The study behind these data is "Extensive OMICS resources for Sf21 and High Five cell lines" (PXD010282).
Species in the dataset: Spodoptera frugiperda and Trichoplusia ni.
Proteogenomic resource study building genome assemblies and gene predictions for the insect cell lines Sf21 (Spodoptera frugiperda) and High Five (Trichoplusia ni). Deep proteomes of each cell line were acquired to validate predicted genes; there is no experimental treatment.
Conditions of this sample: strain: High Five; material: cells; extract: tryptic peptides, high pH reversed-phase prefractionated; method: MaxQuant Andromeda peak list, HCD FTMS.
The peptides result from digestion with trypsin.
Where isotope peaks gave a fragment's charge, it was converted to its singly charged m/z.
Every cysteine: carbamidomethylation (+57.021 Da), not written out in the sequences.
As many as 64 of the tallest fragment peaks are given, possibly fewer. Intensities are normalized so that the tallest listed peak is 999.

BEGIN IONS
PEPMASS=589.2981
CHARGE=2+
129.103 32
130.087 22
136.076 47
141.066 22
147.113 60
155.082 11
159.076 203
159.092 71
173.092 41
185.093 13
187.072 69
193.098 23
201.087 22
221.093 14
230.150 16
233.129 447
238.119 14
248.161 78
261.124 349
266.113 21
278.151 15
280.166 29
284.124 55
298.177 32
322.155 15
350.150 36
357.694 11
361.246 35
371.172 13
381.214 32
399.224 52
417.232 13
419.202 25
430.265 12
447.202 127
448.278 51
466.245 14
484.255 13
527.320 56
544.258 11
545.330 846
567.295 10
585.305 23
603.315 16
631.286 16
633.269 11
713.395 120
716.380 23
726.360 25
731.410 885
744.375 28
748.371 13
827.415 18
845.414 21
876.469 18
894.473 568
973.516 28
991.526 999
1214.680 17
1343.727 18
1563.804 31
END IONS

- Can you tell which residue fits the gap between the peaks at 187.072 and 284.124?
  The two peaks differ by 97.052; this matches proline (P), residue mass 97.053.

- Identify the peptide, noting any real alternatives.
  DAPYWPSLTK (near certain)

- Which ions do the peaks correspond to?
  y1+	147.113
y2+	248.161
y3+	361.246
y4+	448.278
y5+	545.330
y6+	731.410
y7+	894.473
y8+	991.526
b2+	187.072
b3+	284.124
b5+	633.269
y1-H2O+	129.103
y1-NH3+	130.087
y2-H2O+	230.150
y4-H2O+	430.265
y5-H2O+	527.320
y6-H2O+	713.395
y6-NH3++	357.694
y7-H2O+	876.469
y8-H2O+	973.516
b3-H2O+	266.113
a2+	159.076
PS internal	185.093
PY-CO internal	233.129
PY internal	261.124
PSL-H2O internal	280.166
PSL internal	298.177
YW-CO internal	322.155
YW internal	350.150
WPS internal	371.172
PSLT internal	399.224
PYW internal	447.202
WPSL internal	484.255
PYWP internal	544.258
PYWPS internal	631.286
PYWPSL internal	744.375
immonium Y	136.076
immonium W	159.092

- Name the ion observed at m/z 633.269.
  For m/z 633.269, the assignment is b5+: the first 5 residues (DAPYW), charge 1+.

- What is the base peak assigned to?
  The annotation at m/z 991.526 is y8+, which stands for the last 8 residues (PYWPSLTK), charge 1+.

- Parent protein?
  Uncharacterized protein CG16817-like (LOC113496536, A0A7E5VTC4, Trichoplusia ni), residues 87 to 96.